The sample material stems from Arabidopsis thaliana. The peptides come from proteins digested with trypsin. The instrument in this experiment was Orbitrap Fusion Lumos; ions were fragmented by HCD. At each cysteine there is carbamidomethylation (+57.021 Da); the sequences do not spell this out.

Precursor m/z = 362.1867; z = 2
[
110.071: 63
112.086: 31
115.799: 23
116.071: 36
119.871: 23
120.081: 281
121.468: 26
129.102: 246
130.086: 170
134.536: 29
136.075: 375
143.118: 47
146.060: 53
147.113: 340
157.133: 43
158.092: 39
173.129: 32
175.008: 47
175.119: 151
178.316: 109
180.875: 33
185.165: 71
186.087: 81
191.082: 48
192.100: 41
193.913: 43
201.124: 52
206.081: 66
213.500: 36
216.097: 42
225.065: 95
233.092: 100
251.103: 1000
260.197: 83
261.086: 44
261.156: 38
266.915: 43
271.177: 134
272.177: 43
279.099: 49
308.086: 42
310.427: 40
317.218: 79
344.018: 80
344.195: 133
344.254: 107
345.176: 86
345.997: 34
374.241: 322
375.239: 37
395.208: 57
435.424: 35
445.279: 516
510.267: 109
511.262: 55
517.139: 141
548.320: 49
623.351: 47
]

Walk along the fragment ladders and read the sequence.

Precursor m/z = 362.1867, charge = 2+, neutral mass = 722.359 Da.

y-ion series, C-terminus onward, starting at 19.018 (water plus a proton):
y1 147.113: +128.095 = K
y2 260.197: +113.084 = L/I
y3 317.218: +57.021 = G
y4 374.241: +57.023 = G
y5 445.279: +71.038 = A
Beyond the last y ion, up to the whole peptide (MH+): 278.09 = a gap (could be D + Y, or M + M(+15.99), in either order)

These steps get as far as [gap 278.09]AGGLK, leaving the gaps open. Mass does not tell L from I, so L stands for either.

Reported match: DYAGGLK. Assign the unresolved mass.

278.09: DY, 278.090 by calculation
Its calculated mass is 722.360 Da, and the precursor gives 722.359.

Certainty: 98%
Labelled peaks:
129.102	y1-H2O
130.086	y1-NH3
136.075	imm. Y
147.113	y1
186.087	AGG internal
251.103	a2
260.197	y2
261.086	b2-H2O
279.099	b2
317.218	y3
374.241	y4
445.279	y5